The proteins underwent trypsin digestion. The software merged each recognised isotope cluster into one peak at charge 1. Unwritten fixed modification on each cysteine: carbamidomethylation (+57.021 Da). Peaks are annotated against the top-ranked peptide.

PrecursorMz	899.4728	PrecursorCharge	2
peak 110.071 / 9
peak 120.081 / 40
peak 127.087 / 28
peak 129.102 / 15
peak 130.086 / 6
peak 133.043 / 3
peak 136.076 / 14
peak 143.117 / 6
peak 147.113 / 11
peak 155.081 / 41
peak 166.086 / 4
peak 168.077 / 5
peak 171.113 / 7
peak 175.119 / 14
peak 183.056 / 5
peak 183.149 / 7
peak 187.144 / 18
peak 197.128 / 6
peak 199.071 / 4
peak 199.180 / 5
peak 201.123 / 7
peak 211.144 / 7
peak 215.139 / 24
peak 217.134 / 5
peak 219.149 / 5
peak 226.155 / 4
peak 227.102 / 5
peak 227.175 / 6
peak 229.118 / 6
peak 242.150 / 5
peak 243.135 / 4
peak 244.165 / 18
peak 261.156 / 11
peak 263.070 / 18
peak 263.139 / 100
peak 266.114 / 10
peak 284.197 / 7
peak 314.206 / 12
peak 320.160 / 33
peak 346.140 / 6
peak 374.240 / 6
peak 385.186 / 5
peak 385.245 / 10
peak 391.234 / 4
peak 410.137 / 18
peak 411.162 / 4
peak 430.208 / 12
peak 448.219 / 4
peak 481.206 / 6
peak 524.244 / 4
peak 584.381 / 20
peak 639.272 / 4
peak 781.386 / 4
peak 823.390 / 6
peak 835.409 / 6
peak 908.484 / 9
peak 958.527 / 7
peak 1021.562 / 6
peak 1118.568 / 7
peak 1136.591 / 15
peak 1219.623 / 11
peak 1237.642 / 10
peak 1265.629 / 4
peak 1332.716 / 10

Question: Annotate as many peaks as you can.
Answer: 166.09 (y1); 263.14 (y2); 320.16 (y3); 448.22 (y4); 215.14 (b2); 314.21 (b3); 385.25 (b4); 908.48 (b9); 1021.56 (b10); 1136.59 (b11); 1237.64 (b12); 430.21 (y4-H2O); 197.13 (b2-H2O); 1219.62 (b12-H2O); 1332.72 (b13-H2O); 187.14 (a2); 127.09 (int(GP-CO)); 143.12 (int(VA-CO)); 155.08 (int(GP)); 171.11 (int(VA)); 201.12 (int(DL-CO)); 229.12 (int(DL)); 242.15 (int(IQ)); 284.20 (int(LVA)); 411.16 (int(GTHD)); 481.21 (int(HDLD)); 110.07 (immonium H); 120.08 (immonium F)

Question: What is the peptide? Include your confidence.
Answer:
1) TLVAIGTHDLDTIQGPF (prob. 99%)

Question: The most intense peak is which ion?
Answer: For m/z 263.139, the assignment is y2: the last 2 residues (PF), charge 1+.

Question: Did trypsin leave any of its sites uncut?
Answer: None were missed.

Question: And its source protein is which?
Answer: Phenylalanine--tRNA ligase beta subunit (SFRICE_016625, A0A2H1X2X4, Spodoptera frugiperda), residues 154 to 170 (not unique: other genes encoding it, 1).

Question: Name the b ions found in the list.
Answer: b2, b3, b4, b9, b10, b11 and b12.